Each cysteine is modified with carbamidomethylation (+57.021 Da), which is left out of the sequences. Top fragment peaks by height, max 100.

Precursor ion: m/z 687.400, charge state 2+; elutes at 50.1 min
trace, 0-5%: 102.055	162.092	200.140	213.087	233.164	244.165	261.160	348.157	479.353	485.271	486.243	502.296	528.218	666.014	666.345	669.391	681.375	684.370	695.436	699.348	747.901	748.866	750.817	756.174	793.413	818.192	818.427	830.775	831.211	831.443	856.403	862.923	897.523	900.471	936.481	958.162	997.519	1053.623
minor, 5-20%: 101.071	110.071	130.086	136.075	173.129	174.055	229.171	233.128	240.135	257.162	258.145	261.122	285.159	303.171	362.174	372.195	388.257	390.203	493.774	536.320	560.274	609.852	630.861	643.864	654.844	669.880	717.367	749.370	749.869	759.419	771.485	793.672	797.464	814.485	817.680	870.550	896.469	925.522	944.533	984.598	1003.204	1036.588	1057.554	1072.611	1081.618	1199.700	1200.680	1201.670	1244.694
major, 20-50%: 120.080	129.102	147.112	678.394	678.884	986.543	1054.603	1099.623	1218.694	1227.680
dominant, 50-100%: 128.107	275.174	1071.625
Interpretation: (+42.01)-IFSNVRINLQK
Conf.: near certain, 99%
Elemental formula: C62H104N18O17
Share of listed intensity explained: 70%
Backbone bonds with an ion: 10 of 10
From protein: Caveolin-1 (CAV1, Q03135)
Residues: 166-176
Observed mass: 1372.785 Da
Annotated peaks: 101.071 = Imm-Q, 120.080 = Imm-F, 128.107 = a1, 129.102 = y1-18, 130.086 = y1-17, 147.112 = y1, 257.162 = y2-18, 258.145 = y2-17, 275.174 = y2, 285.159 = b2-18, 303.171 = b2, 372.195 = b3-18, 388.257 = y3, 390.203 = b3, 485.271 = y4-17, 486.243 = b4-18, 493.774 = b8^2+, 502.296 = y4, 536.320 = y9^2+, 609.852 = y10^2+, 678.394 = precursor-18^2+, 678.884 = precursor-17^2+, 759.419 = b6, 771.485 = y6, 870.550 = y7, 984.598 = y8, 986.543 = b8, 1053.623 = y9-18, 1054.603 = y9-17, 1071.625 = y9, 1081.618 = b9-18, 1099.623 = b9, 1200.680 = y10-18, 1201.670 = y10-17, 1218.694 = y10, 1227.680 = b10

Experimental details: The analysed material came from Homo sapiens. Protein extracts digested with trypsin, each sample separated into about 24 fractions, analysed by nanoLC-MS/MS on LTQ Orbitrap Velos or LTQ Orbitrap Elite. The sample was digested using trypsin. Fragmented by HCD.